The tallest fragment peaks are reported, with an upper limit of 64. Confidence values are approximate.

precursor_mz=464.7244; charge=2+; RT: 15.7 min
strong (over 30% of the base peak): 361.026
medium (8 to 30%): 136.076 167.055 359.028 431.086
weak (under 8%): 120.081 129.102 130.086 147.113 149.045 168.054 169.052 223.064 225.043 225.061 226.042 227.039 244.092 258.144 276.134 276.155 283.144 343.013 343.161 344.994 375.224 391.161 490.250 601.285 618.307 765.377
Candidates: {"YFQDVEK": "99%"}
Modifications: none; Calculated mass: 927.4338 Da; Mass error: +0.5 ppm; Bond coverage: 6 of 6; Protein match: Trafficking protein particle complex subunit 12 (Trappc12, Q8K2L8); Position in protein: 664-670; Taxon: Mus musculus; Neutral mass: 927.434 Da
Fragment ions:
120.081: imm. F
129.102: y1-H2O
130.086: y1-NH3
136.076: imm. Y
147.113: y1
258.144: y2-H2O
276.155: y2
283.144: a2
343.161: int. QDV
375.224: y3
391.161: int. FQD
490.250: y4
601.285: y5-NH3
618.307: y5
765.377: y6

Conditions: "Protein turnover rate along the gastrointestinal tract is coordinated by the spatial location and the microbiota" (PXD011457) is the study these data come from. Sample source (organism): Mus musculus. The sample: fraction: SAX fraction pH 3. Digest: trypsin. The method of fragmentation was HCD.